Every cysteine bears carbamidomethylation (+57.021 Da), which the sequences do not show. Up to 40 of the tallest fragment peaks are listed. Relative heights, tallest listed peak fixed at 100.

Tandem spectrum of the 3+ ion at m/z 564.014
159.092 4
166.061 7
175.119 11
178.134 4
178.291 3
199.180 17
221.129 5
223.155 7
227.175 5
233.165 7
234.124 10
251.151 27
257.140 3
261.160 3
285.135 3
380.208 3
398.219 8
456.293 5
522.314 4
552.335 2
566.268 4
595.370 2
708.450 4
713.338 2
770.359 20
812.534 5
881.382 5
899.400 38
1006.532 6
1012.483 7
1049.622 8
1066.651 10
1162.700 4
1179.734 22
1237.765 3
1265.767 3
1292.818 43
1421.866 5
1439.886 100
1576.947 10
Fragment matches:
m/z 175.119: y1 +R
m/z 456.293: y4 +PAL
m/z 1066.651: y10
m/z 1179.734: y11 +I
m/z 1292.818: y12 +I
m/z 1439.886: y13 +F
m/z 1576.947: y14 +H
m/z 251.151: b2 +LH
m/z 398.219: b3 +F
m/z 595.370: y5-NH3
m/z 708.450: y6-NH3
m/z 1049.622: y10-NH3
m/z 1162.700: y11-NH3
m/z 380.208: b3-H2O
m/z 223.155: a2
m/z 199.180: int. II-CO
m/z 227.175: int. II
m/z 233.165: int. FI-CO
m/z 257.140: int. HF-CO
m/z 261.160: int. FI
m/z 285.135: int. HF
Candidates, best first:
  LHFIIGNGILRPALR (99%)
Matched intensity: 69%; Observed mass: 1689.020 Da; Residues the ladder does not order: G6-R11, P12-L14

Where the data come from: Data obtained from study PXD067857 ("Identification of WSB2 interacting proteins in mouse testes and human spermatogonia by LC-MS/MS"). Species listed for the study: Homo sapiens and Mus musculus. The study identifies proteins interacting with WSB2 in mouse testes and in a human spermatogonia cell line. Lysates were immunoprecipitated with an anti-WSB2 antibody or control IgG and the co-precipitated proteins identified by label-free LC-MS/MS. Sample details: material: testis lysate; treatment: anti-WSB2 pull-down. The digest was prepared with trypsin. Run on Orbitrap Fusion Lumos. Where isotope peaks gave a fragment's charge, it was converted to its singly charged m/z.